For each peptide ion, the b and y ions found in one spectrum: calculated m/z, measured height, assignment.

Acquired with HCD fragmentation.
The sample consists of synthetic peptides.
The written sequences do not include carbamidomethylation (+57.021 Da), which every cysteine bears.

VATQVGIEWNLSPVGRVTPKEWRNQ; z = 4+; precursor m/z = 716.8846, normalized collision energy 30
147.076	40	y1
171.113	464	b2
272.160	107	b3
302.154	8	y4^2+
400.219	196	b4
417.220	9	y3
479.249	102	y7^2+
499.287	143	b5
522.955	116	y13^3+
529.773	16	y8^2+
551.966	85	y14^3+
556.309	14	b6
579.307	9	y9^2+
589.660	23	y15^3+
603.300	101	y4
627.674	47	y16^3+
657.357	16	y10^2+
685.868	69	y11^2+
689.701	153	y17^3+
732.342	54	y5
732.715	201	y18^3+
735.402	26	y12^2+
770.410	77	y19^3+
783.929	999	y13^2+
789.417	487	y20^3+
798.436	26	b8
816.773	88	b22^3+
822.440	330	y21^3+
827.445	879	y14^2+
854.462	17	b16^2+
860.437	62	y6
865.126	48	y22^3+
883.987	385	y15^2+
898.809	73	y23^3+
922.488	26	y24^3+
941.008	385	y16^2+
957.490	91	y7
1034.048	319	y17^2+
1058.538	31	y8
1098.558	232	b10
1098.569	232	y18^2+
1155.111	25	y19^2+
1183.622	177	y20^2+
1233.156	88	y21^2+

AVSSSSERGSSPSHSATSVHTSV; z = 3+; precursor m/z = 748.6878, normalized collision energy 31
171.113	442	b2
306.166	172	y3
443.225	108	y4
513.254	354	y10^2+
648.813	114	y13^2+
678.811	428	b14^2+
692.329	372	y14^2+
722.327	365	b15^2+
757.845	175	b16^2+
851.885	176	b18^2+
863.411	179	y17^2+
888.442	205	y9
901.419	599	b19^2+
969.949	531	b20^2+
993.959	187	y20^2+
1035.470	201	b11
1037.475	999	y21^2+
1219.555	443	b13

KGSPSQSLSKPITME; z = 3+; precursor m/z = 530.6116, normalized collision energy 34
148.060	999	y1
186.124	31	b2
273.156	49	b3
279.101	165	y2
336.669	34	b7^2+
370.208	24	b4
380.149	41	y3
457.241	75	b5
503.268	19	y9^2+
567.297	34	y10^2+
585.299	115	b6
590.285	129	y5
605.843	38	b12^2+
656.367	63	b13^2+
672.331	144	b7
718.380	59	y6
721.887	58	b14^2+
731.366	80	y14^2+
785.415	79	b8
805.412	116	y7
872.447	62	b9
918.496	18	y8
1000.542	42	b10
1005.529	22	y9

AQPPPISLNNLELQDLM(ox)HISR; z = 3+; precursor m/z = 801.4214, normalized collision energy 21
175.119	10	y1
200.103	738	b2
262.151	15	y2
297.156	56	b3
375.235	8	y3
386.710	12	y6^2+
394.208	22	b4
444.224	5	y7^2+
512.294	10	y4
564.795	15	y9^2+
685.858	7	y11^2+
691.377	7	b7
772.413	28	y6
799.901	11	y13^2+
856.443	13	y14^2+
887.440	14	y7
899.959	17	y15^2+
1005.028	79	y17^2+
1015.499	9	y8
1053.554	175	y18^2+
1071.057	11	b19^2+
1102.081	999	y19^2+
1128.583	11	y9
1257.626	9	y10

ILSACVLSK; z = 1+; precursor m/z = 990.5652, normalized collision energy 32
234.145	97	y2
347.229	232	y3
385.245	80	b4
446.297	391	y4
545.275	219	b5
606.328	424	y5
644.344	999	b6
677.365	220	y6
757.428	358	b7
764.397	467	y7
844.460	87	b8

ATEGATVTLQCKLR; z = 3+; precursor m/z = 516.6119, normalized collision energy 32
173.092	258	b2
175.119	85	y1
288.203	72	y2
352.697	19	y5^2+
359.156	74	b4
409.239	75	y6^2+
416.298	66	y3
459.763	390	y7^2+
509.297	222	y8^2+
559.821	306	y9^2+
576.329	236	y4
595.340	150	y10^2+
623.850	714	y11^2+
687.358	64	b13^2+
688.372	433	y12^2+
704.387	412	y5
738.896	59	y13^2+
817.471	353	y6
918.519	999	y7
1017.587	236	y8
1118.635	108	y9

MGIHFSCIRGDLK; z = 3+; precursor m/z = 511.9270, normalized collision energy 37
147.113	951	y1
189.069	309	b2
260.197	999	y2
302.153	55	b3
432.245	42	y4
439.212	225	b4
474.750	126	y8^2+
548.284	243	y9^2+
586.281	60	b5
588.346	52	y5
616.814	438	y10^2+
637.792	529	b11^2+
694.334	41	b12^2+
701.430	40	y6
701.867	41	y12^2+
861.461	123	y7
948.493	454	y8
1095.562	424	y9

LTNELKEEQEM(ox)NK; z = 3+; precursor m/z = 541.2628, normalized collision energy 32
147.113	64	y1
215.139	361	b2
261.156	125	y2
329.182	25	b3
333.150	7	y5^2+
408.191	119	y3
458.225	82	b4
462.192	5	y7^2+
479.248	3	b8^2+
526.240	189	y8^2+
537.234	119	y4
571.309	9	b5
582.782	330	y9^2+
647.303	187	y10^2+
665.292	117	y5
704.325	999	y11^2+
738.338	24	b12^2+
754.849	911	y12^2+
794.335	132	y6
828.446	5	b7
923.378	286	y7
957.489	7	b8
1051.472	167	y8
1164.557	65	y9
1293.599	10	y10

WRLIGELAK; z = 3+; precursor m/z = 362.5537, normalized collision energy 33
147.113	752	y1
218.150	768	y2
228.640	24	b3^2+
331.234	358	y3
343.188	999	b2
450.287	155	y8^2+
456.272	507	b3
460.277	59	y4
517.298	515	y5
626.377	195	b5
630.382	47	y6
755.420	174	b6

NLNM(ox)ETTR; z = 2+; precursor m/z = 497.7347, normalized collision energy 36
175.119	999	y1
228.134	223	b2
377.214	302	y3
506.257	255	y4
767.335	331	y6

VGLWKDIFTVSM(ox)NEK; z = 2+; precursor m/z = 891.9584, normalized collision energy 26
147.113	135	y1
270.181	233	b3
276.155	117	y2
390.198	305	y3
456.261	516	b4
584.355	242	b5
624.266	771	y5
664.332	410	y11^2+
699.382	402	b6
723.334	243	y6
757.371	829	y12^2+
812.466	725	b7
813.913	109	y13^2+
818.906	94	b14^2+
824.382	486	y7
842.424	278	y14^2+
959.535	445	b8
971.450	840	y8
1060.583	229	b9
1084.534	379	y9
1159.651	469	b10
1199.561	999	y10
1327.656	493	y11

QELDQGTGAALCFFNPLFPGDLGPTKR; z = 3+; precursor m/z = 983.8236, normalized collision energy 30
175.119	107	y1
258.108	282	b2
336.214	24	y6^2+
371.193	110	b3
470.764	329	y9^2+
486.219	138	b4
501.314	48	y4
544.298	125	y10^2+
558.336	114	y5
614.278	45	b5
649.367	165	y12^2+
671.299	20	b6
671.420	269	y6
706.388	81	y13^2+
772.347	19	b7
786.447	23	y7
843.468	69	y8
853.457	17	y15^2+
900.406	40	b9
933.472	34	y16^2+
940.521	999	y9
971.443	66	b10
1025.533	44	y18^2+
1084.527	47	b11
1087.589	270	y10
1089.562	80	y20^2+
1140.086	28	y21^2+
1168.596	73	y22^2+
1200.674	67	y11
1232.626	22	y23^2+
1244.558	32	b12
1297.726	353	y12
1411.769	116	y13
1558.838	52	y14
1705.906	24	y15

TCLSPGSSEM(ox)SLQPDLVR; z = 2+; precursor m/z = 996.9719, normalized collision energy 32
175.119	217	y1
262.086	974	b2
274.187	93	y2
375.170	308	b3
387.271	295	y3
462.202	200	b4
502.298	54	y4
599.351	999	y5
727.410	293	y6
766.375	821	y14^2+
809.891	118	y15^2+
840.494	90	y7
927.526	185	y8
1074.561	107	y9
1203.604	75	y10
1290.636	131	y11
1434.689	82	y13
1531.742	529	y14
1618.774	111	y15
1731.858	53	y16